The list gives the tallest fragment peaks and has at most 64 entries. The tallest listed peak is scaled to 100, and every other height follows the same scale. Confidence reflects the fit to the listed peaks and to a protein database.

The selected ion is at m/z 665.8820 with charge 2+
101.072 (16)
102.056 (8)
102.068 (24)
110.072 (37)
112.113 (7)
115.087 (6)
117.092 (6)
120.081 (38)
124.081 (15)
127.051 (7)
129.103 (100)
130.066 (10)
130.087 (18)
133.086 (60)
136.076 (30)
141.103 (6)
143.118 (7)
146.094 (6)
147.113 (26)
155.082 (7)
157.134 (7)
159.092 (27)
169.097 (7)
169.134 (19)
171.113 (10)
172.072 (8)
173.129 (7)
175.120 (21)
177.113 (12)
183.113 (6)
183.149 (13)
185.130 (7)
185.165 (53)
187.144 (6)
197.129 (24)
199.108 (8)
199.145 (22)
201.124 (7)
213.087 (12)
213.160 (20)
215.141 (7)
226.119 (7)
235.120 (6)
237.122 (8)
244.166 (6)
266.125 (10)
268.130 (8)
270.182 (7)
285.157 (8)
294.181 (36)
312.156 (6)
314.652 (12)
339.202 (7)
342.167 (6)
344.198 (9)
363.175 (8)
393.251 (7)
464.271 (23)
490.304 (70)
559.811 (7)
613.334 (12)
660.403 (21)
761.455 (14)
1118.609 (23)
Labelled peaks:
147.113	y1 +K
294.181	y2 +F
393.251	y3 +V
490.304	y4 +P
660.403	y6 +GI
761.455	y7 +T
1118.609	y10 +GNW
213.160	b2 +VL
270.182	b3 +G
129.103	y1-H2O
130.087	y1-NH3
185.165	a2
285.157	internal LGN
344.198	internal PVF
120.081	F immonium
159.092	W immonium
Leading candidate: VLGNWTGIPVFK
Certainty: 99%
Modified residues: none | Calculated monoisotopic mass: 1329.7445 Da | Mass error: +3.7 ppm | Share of listed intensity explained: 45% | Protein match: ATP-dependent Clp protease ATP-binding subunit ClpC1 (clpC1, A0R574) | Protein positions: 487-498 | Protein's organism: Mycolicibacterium smegmatis | Observed mass: 1329.749 Da

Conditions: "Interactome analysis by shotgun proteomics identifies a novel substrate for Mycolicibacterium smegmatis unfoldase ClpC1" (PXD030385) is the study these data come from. Source species: Mycolicibacterium smegmatis MC2 155. Recorded for this sample: strain: MC2155; treatment: anti-FLAG co-immunoprecipitation. The proteins underwent trypsin digestion. Instrument | Q Exactive.